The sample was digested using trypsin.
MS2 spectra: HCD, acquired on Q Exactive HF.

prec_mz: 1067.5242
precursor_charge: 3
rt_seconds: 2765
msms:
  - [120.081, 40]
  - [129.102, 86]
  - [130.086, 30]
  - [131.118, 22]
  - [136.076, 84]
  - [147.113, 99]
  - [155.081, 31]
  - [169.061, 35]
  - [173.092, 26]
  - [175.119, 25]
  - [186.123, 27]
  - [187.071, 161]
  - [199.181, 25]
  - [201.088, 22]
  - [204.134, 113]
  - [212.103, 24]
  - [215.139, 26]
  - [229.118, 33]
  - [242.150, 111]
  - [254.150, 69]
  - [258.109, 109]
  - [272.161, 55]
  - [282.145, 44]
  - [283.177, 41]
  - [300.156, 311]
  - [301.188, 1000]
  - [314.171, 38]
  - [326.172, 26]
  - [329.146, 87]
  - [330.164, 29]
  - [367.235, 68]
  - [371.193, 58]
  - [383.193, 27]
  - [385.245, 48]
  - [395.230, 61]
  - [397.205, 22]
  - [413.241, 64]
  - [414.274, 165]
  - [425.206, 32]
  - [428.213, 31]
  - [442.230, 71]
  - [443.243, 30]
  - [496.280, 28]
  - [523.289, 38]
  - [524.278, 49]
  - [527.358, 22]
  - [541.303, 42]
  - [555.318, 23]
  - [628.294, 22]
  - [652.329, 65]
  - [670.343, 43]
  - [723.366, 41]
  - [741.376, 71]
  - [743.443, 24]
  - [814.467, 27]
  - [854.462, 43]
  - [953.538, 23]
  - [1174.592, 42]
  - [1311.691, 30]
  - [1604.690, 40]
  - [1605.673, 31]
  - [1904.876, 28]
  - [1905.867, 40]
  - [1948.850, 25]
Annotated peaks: 129.102 [y1-18] | 130.086 [y1-17] | 147.113 [y1] | 155.081 [internal PG] | 169.061 [b2-18] | 173.092 [internal EA-28] | 186.123 [y2-18] | 187.071 [b2] | 201.088 [internal EA] | 204.134 [y2] | 215.139 [internal TI] | 229.118 [internal VE] | 242.150 [internal IQ] | 258.109 [internal QE] | 272.161 [a3] | 282.145 [b3-18] | 283.177 [y3-18] | 300.156 [b3] | 301.188 [y3] | 314.171 [internal EAL] | 329.146 [internal QEA] | 371.193 [internal IQE] | 385.245 [a4] | 395.230 [b4-18] | 413.241 [b4] | 414.274 [y4] | 442.230 [internal IQEA] | 523.289 [b5-18] | 524.278 [b5-17] | 527.358 [y5] | 541.303 [b5] | 652.329 [b6-18] | 670.343 [b6] | 723.366 [b7-18] | 741.376 [b7] | 743.443 [y7] | 814.467 [y8] | 854.462 [b8] | 953.538 [b9] | 1311.691 [y13] | 1904.876 [y19] | 1905.867 [y19 M+1]
Best match: EGIIQEALVETIGC[+57.0215]SGMTHSAAMASEILPGK (very likely)
Modifications: carbamidomethylation on C14
Molecular formula: C135H226N36O47S3
Calculated monoisotopic mass: 3199.5563 Da
Error: -1.7 ppm
Explained intensity: 82%
Residues whose order the peaks leave open: E1-G2, E10-I12, G13-T18, H19-M23, S25-E26